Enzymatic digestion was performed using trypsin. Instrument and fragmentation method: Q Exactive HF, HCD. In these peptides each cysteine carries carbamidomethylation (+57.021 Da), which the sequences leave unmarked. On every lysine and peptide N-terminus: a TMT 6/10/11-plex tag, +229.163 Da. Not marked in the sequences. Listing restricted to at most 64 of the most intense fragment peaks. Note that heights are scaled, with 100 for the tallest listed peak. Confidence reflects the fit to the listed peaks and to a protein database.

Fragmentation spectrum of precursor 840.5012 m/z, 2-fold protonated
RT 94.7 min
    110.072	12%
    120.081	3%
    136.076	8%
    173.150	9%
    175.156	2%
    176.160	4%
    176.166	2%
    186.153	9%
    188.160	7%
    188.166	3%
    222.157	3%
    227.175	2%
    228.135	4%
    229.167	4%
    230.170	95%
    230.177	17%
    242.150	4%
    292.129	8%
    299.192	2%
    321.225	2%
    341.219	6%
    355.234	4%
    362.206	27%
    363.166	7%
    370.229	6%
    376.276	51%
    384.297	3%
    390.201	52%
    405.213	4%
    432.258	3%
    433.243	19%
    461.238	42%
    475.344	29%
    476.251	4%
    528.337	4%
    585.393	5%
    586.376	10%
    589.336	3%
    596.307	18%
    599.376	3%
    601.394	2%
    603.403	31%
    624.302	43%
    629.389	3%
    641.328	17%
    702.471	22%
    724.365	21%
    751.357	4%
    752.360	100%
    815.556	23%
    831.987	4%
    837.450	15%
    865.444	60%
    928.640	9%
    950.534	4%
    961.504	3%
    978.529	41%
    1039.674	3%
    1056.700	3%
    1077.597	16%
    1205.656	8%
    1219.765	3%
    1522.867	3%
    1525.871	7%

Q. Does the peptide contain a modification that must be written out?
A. Nope.

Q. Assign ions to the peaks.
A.
376.28  y1
475.34  y2
603.40  y3
702.47  y4
815.56  y5
928.64  y6
1056.70  y7
1219.77  y8
390.20  b1
461.24  b2
624.30  b3
752.36  b4
865.44  b5
978.53  b6
1077.60  b7
1205.66  b8
585.39  y3-H2O
586.38  y3-NH3
1039.67  y7-NH3
961.50  b6-NH3
362.21  a1
433.24  a2
596.31  a3
724.37  a4
837.45  a5
950.53  a6
831.99  prec-NH3 2+
227.18  int(IL)
228.14  int(VQ)
242.15  int(QI)
292.13  int(YQ)
341.22  int(LVQ)
355.23  int(QIL)
363.17  int(AYQ)
405.21  int(YQI)
476.25  int(AYQI)
136.08  immonium Y
230.17  intact tag

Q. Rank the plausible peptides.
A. {"CAYQILVQVK": 0.99}

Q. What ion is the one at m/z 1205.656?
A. That's b8 at m/z 1205.656, in other words the first 8 residues (CAYQILVQ), charge 1+.

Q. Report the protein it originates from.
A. Serine/threonine-protein phosphatase 5 (PPP5C, P53041), residues 208 to 217.

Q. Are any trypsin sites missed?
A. No missed sites.